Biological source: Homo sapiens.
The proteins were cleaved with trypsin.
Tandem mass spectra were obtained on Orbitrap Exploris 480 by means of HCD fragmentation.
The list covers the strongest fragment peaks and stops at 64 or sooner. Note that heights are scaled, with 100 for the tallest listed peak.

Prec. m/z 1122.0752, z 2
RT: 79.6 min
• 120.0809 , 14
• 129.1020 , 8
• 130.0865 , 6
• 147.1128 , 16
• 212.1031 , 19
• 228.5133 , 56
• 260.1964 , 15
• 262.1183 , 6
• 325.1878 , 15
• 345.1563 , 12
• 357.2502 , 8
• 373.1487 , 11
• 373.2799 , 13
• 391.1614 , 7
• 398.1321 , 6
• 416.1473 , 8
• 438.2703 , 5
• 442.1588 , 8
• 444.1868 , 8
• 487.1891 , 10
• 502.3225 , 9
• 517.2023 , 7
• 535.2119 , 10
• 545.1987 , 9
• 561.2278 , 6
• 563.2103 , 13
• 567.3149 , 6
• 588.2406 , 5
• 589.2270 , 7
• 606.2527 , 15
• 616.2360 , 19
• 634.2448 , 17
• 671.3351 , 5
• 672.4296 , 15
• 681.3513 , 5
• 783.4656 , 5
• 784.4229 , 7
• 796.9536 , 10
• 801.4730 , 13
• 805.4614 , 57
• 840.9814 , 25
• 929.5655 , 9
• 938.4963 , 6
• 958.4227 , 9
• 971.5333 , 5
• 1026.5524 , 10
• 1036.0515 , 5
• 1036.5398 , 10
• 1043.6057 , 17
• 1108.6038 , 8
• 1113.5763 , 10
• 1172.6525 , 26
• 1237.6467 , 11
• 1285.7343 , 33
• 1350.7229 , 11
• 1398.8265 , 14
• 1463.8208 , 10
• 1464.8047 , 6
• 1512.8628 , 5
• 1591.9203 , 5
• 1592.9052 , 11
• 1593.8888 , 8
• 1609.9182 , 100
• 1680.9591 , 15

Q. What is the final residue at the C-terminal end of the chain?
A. Lysine, i.e. K.

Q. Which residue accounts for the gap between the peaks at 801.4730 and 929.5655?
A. The distance between the peaks is 128.0925, which fits the residue mass of lysine (K), 128.0950.

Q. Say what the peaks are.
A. imm F at 120.08; y1-H2O at 129.10; y1-NH3 at 130.09; y1 at 147.11; int. PN at 212.10; y2 at 260.20; int. GGF at 262.12; int. PNI at 325.19; y3 at 373.28; int. EGGF at 391.16; b5-H2O at 398.13; int. PNIL at 438.27; y4 at 502.32; a6 at 535.21; b6-H2O at 545.20; b6 at 563.21; int. PNILE at 567.31; a7 at 606.25; b7-H2O at 616.24; b7 at 634.24; y6 at 672.43; y7-H2O at 783.47; y14-NH3 2+ at 796.95; y7 at 801.47; y14 2+ at 805.46; y15 2+ at 840.98; y8 at 929.57; b10 at 958.42; y18 2+ at 971.53; y19 2+ at 1036.05; y9 at 1043.61; parent-NH3 2+ at 1113.58; y10 at 1172.65; y11 at 1285.73; y12 at 1398.83; y13 at 1512.86; y14-H2O at 1591.92; y14-NH3 at 1592.91; y14 at 1609.92; y15 at 1680.96

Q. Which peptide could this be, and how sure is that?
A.
1) GDEGGFAPNILENKEGLELLK [99%]

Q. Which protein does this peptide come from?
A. Alpha-enolase (ENO1, P06733), residues 208 to 228.

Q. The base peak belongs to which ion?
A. m/z 1609.9182 is y14: the last 14 residues (PNILENKEGLELLK), charge 1+.

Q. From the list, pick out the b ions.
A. b6, b7 and b10.

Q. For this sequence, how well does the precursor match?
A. Error -5.5 ppm vs. calculated m/z 1122.0813.